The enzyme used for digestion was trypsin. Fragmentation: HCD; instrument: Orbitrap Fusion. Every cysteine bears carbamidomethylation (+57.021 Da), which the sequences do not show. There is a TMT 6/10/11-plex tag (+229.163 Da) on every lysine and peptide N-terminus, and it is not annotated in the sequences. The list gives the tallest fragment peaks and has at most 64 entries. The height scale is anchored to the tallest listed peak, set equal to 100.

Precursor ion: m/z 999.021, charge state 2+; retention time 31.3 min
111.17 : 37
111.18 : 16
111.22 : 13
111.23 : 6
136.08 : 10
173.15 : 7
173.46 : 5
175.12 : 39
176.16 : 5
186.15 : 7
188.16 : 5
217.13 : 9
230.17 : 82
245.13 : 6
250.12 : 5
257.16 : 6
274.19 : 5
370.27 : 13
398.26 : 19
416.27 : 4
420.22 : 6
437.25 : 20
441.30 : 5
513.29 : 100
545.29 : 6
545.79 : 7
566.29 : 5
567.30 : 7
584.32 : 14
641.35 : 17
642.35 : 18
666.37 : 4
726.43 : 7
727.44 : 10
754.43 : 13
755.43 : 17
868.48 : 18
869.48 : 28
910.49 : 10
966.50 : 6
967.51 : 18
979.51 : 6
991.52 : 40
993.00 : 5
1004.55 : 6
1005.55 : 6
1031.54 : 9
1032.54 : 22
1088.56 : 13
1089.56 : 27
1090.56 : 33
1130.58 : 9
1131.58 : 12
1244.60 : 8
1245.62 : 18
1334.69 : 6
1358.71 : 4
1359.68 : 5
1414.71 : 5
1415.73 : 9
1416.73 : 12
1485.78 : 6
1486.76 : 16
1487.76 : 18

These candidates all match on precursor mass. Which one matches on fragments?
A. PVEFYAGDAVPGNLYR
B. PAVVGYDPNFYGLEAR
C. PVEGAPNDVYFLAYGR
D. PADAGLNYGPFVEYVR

Choice D (PADAGLNYGPFVEYVR). Counting the matched b and y ions gives 1 for A, 2 for B, 1 for C and 13 for D.

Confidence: 99%
Annotation: 136.08 Y immonium, 175.12 y1, 230.17 cleaved tag, 257.16 y2-17, 274.19 y2, 370.27 a2, 398.26 b2, 420.22 y3-17, 437.25 y3, 513.29 b3, 566.29 y4, 584.32 b4, 641.35 b5, 726.43 a6, 754.43 b6, 868.48 b7, 966.50 y8, 1031.54 b8, 1088.56 b9, 1414.71 b12-17